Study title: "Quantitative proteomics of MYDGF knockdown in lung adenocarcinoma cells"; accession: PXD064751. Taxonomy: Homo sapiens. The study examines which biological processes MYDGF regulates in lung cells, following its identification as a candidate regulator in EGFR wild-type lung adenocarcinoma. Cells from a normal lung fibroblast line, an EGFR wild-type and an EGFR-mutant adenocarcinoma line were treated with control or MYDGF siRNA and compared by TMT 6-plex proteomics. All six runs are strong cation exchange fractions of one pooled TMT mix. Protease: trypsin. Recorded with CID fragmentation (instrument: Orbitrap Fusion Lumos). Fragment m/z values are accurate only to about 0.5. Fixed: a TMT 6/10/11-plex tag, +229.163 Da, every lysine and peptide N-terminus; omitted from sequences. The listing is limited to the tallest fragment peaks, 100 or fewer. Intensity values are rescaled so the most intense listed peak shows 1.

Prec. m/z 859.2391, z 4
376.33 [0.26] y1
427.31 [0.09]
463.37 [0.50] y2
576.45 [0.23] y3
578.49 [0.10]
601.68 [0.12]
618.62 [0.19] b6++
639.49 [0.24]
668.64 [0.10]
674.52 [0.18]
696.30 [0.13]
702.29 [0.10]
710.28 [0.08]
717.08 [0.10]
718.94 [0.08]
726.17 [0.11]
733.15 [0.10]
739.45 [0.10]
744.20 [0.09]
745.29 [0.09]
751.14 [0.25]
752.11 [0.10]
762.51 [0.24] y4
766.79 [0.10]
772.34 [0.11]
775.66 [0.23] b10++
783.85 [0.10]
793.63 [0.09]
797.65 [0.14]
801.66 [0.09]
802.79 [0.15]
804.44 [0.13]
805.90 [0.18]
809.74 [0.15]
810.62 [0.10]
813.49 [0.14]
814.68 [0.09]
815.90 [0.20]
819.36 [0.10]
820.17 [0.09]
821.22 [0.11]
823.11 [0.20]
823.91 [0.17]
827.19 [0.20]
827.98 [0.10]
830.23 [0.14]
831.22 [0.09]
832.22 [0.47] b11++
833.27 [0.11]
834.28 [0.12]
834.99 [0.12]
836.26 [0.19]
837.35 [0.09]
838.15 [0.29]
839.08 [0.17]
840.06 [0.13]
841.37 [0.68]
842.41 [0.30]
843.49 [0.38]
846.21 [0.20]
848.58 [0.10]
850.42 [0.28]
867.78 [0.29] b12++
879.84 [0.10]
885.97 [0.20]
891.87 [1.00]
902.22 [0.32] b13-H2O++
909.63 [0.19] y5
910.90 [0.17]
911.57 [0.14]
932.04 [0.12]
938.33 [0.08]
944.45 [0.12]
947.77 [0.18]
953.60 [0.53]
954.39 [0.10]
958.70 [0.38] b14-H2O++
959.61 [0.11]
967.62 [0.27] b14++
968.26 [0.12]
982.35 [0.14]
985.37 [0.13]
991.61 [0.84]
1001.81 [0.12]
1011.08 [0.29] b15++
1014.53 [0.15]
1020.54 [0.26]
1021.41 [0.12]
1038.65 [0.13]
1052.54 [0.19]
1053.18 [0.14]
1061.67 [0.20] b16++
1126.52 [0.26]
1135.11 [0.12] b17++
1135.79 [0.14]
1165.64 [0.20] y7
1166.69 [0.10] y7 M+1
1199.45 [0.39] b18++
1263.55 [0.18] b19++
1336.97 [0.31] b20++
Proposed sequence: KYSVWIGGSILASLSTFQQM[+15.9949]WISK
How sure: secure, 99%
Chemical formula: C152[13C]12H256N33[15N]3O41S | Share of listed intensity explained: 28% | Backbone bonds with an ion: 14 of 23